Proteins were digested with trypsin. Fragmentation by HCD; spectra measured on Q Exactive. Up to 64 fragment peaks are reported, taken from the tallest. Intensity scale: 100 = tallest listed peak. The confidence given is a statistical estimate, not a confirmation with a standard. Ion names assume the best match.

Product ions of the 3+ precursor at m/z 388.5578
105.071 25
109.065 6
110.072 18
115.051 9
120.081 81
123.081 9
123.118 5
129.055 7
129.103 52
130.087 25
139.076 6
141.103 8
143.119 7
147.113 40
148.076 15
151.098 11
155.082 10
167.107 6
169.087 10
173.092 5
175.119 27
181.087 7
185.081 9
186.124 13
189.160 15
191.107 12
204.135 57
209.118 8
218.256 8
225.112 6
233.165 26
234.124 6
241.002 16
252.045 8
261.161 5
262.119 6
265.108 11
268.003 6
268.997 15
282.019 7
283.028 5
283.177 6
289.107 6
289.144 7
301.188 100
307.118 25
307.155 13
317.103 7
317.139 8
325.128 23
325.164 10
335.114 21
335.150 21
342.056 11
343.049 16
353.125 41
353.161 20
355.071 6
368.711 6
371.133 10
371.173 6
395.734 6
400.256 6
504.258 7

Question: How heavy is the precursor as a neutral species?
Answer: In daltons, 1162.652, from (m/z − 1.00728) × 3.

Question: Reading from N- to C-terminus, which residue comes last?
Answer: It is lysine (K).

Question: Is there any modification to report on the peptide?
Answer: Yes, it is modified: a diglycine remnant of ubiquitin on K3.

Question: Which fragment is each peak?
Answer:
m/z 147.113: y1 +K
m/z 204.135: y2 +G
m/z 301.188: y3 +P
m/z 151.098: y3++
m/z 400.256: y4 +V
m/z 261.161: b2 +FL
m/z 129.103: y1-H2O
m/z 130.087: y1-NH3
m/z 186.124: y2-H2O
m/z 283.177: y3-H2O
m/z 233.165: a2
m/z 504.258: int(K[GG]NF)
m/z 120.081: Imm-F

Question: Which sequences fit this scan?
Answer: {"FLK[GG]NFVPGK": "almost certain"}

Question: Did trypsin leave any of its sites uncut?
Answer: Missed sites: 0.

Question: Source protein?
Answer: Ferredoxin-fold anticodon-binding domain-containing protein 1 (FDXACB1, Q9BRP7), residues 514 to 522.

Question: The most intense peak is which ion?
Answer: m/z 301.188 represents y3, namely the last 3 residues (PGK), charge 1+.

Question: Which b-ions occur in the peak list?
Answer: b2.